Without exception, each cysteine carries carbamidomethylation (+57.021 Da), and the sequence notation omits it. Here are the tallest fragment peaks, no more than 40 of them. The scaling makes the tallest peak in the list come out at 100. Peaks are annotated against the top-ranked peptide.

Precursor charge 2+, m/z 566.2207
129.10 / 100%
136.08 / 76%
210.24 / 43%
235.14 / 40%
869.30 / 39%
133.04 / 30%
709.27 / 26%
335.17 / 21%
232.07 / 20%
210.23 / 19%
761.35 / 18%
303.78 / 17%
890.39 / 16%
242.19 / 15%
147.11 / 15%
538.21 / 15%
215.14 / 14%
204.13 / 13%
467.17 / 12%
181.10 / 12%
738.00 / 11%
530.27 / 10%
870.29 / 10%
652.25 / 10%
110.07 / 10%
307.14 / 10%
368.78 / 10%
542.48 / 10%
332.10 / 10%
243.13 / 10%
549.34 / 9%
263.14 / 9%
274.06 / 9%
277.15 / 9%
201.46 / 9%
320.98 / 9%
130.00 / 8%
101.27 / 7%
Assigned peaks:
y1-H2O 129.10
imm. Y 136.08
a2 235.14
y7 869.30
imm. C(cam) 133.04
y6 709.27
y1 147.11
y4 538.21
y3 467.17
y5 652.25
y2 307.14
int(CGN) 332.10
b2 263.14
Top candidate: VYCGNACCK
Match probability: 99%
Not ruled out: none in contention
Chemical formula: C44H70N14O15S3
Calculated mass: 1130.4307 Da
Intensity explained: 54%
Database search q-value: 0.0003
Source protein: Collagen triple helix repeat-containing protein 1-like isoform X1 (LOC116299077, A0A6P8ICP0)
Protein positions: 87-95
Precursor neutral mass: 1130.427 Da
Order taken from the database: V1-Y2

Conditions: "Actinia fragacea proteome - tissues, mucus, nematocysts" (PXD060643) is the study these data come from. The sample material stems from Actinia fragacea. The digesting enzyme was trypsin. Setup: Q Exactive HF, HCD.